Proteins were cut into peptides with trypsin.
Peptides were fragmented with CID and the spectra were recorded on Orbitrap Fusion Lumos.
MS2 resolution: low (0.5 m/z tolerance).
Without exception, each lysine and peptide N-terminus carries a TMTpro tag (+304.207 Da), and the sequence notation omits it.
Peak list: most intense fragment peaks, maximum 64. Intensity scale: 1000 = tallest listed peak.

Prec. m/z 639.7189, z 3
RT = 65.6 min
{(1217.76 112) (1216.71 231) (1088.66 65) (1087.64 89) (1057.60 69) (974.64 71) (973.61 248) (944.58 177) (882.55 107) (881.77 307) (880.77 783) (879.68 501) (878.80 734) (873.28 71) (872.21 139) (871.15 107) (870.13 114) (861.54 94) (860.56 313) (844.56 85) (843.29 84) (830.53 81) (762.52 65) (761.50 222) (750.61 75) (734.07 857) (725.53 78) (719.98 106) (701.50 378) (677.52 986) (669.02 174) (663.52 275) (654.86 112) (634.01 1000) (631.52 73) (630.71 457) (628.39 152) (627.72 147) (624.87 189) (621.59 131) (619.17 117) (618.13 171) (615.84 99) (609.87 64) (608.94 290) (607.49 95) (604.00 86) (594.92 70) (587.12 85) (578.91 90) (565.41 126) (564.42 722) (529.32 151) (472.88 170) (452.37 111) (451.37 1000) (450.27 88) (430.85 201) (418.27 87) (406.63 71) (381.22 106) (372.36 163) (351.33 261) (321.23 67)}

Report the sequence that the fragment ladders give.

Since the precursor at m/z 639.7189 has charge 3+, its neutral mass is 1916.135 Da.

y ladder from the C-terminus, baseline water + proton = 19.018:
y1 451.37: +432.35 = K(+304.21)
y2 564.42: +113.05 = L/I
y3 701.50: +137.08 = H
y4 830.53: +129.03 = E
y5 944.58: +114.05 = N
y6 1057.60: +113.02 = L/I
Going from the last y ion to the whole peptide (MH+): 859.54 = a stretch of undetermined residues

The b series is read from the N-terminus and starts from a proton (1.007):
b1 418.27: +417.26 = L/I with the terminal +304.21
b(n) 761.50: +343.23 = a stretch of undetermined residues
b(n) 860.56: +99.06 = V
b(n) 973.61: +113.05 = L/I
b(n) 1087.64: +114.03 = N
b(n) 1216.71: +129.07 = E
Subtract the last b ion from the whole peptide (MH+, less water): 682.42 = a stretch of undetermined residues

These steps get as far as L<343.23>VLNEHLK, leaving the gaps open. Each L may be isoleucine.

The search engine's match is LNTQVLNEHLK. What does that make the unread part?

The gap of 343.23 is NTQ, calculated 343.149.
Calculated mass 1916.134 Da; observed 1916.135 Da.

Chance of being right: 99%
Interpreted peaks: 451.37 -> y1 +K; 564.42 -> y2 +L; 701.50 -> y3 +H; 351.33 -> y3^2+; 830.53 -> y4 +E; 944.58 -> y5 +N; 472.88 -> y5^2+; 1057.60 -> y6 +L; 529.32 -> y6^2+; 578.91 -> y7^2+ +V; 750.61 -> y10^2+ +NTQ; 418.27 -> b1 +L; 761.50 -> b4 +NTQ; 860.56 -> b5 +V; 430.85 -> b5^2+; 973.61 -> b6 +L; 1087.64 -> b7 +N; 1216.71 -> b8 +E; 608.94 -> b8^2+; 677.52 -> b9^2+ +H; 734.07 -> b10^2+ +L; 634.01 -> precursor-H2O^3+; 452.37 -> y1 M+1; 565.41 -> y2 M+1; 762.52 -> b4 M+1; 861.54 -> b5 M+1; 974.64 -> b6 M+1; 1088.66 -> b7 M+1; 1217.76 -> b8 M+1